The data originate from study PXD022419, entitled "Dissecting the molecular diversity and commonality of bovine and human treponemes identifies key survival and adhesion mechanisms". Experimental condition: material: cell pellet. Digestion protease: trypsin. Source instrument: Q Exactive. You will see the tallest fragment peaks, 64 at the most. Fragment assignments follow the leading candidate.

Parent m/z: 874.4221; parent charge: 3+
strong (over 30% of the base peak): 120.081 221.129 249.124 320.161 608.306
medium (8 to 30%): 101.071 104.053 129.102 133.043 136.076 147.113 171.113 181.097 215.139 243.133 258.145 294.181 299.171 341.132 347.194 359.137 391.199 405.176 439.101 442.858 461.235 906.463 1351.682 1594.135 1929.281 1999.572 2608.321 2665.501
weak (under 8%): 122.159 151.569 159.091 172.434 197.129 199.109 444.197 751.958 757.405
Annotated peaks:
- 147.113: y1
- 347.194: y3
- 461.235: y4
- 608.306: y5
- 906.463: y8
- 249.124: b2
- 320.161: b3
- 391.199: b4
- 129.102: y1-H2O
- 258.145: y2-H2O
- 221.129: a2
- 171.113: internal-GI
- 181.097: internal-PT-H2O
- 197.129: internal-TI-H2O
- 199.109: internal-PT
- 215.139: internal-TI
- 243.133: internal-LE
- 299.171: internal-GIQ
- 359.137: internal-C[Carbamidomethyl]PT
- 405.176: internal-AAFD
- 101.071: Imm-Q
- 104.053: Imm-M
- 120.081: Imm-F
- 133.043: Imm-C(cam)
Top hit: TFAAFDFC[Carbamidomethyl]PTILEAMGIQFNAEK [0.90]
Modified residues: carbamidomethylation on C8
Chemical formula: C120H177N27O35S2
Matched intensity: 73%
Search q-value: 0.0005
Measured neutral mass: 2620.244 Da